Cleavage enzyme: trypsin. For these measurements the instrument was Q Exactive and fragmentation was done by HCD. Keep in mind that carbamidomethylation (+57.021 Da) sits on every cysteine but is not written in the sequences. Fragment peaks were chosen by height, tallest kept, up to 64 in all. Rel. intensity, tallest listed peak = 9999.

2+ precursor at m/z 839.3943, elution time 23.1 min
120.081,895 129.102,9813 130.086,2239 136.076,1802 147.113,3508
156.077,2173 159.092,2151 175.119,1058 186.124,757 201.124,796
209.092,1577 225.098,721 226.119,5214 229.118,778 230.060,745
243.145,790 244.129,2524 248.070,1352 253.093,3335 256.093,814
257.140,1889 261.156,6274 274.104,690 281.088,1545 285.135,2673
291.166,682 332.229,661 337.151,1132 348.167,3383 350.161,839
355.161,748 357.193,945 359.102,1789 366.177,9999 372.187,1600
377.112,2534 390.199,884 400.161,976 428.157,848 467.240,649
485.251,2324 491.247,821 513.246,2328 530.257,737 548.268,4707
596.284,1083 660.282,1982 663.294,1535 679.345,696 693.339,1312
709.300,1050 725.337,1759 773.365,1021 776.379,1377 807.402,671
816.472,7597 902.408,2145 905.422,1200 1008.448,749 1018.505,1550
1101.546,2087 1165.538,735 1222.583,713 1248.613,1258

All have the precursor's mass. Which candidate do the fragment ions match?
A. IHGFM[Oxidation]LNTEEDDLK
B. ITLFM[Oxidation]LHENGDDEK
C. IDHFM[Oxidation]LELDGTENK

(C)
Series b and y, matched ions: 2 for A, 1 for B and 17 for C.

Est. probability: 0.99
What each peak is:
- 366.177: b(3)
- 129.102: y(1)-H2O
- 261.156: y(2)
- 548.268: y(5)
- 147.113: y(1)
- 348.167: b(3)-H2O
- 253.093: internal DH
- 285.135: internal HF
- 244.129: y(2)-NH3
- 513.246: b(4)
- 485.251: a(4)
- 130.086: y(1)-NH3
- 902.408: b(7)
- 1101.546: y(10)-CH4SO
- 660.282: b(5)
- 257.140: internal HF-CO
- 725.337: y(12) 2+
- 372.187: y(3)-H2O
- 1018.505: y(9)
- 663.294: y(6)
- 776.379: y(7)
- 693.339: y(12)-CH4SO 2+
- 1248.613: y(11)-CH4SO
- 905.422: y(8)
- 596.284: b(5)-CH4SO
- 773.365: b(6)
- 400.161: internal DHF
- 120.081: immonium F
- 390.199: y(3)
- 491.247: y(4)
- 256.093: internal DGT-H2O
- 201.124: a(2)
- 243.145: y(2)-H2O
- 229.118: b(2)
- 530.257: y(5)-H2O
- 1165.538: y(10)
- 225.098: internal DH-CO
- 274.104: internal DGT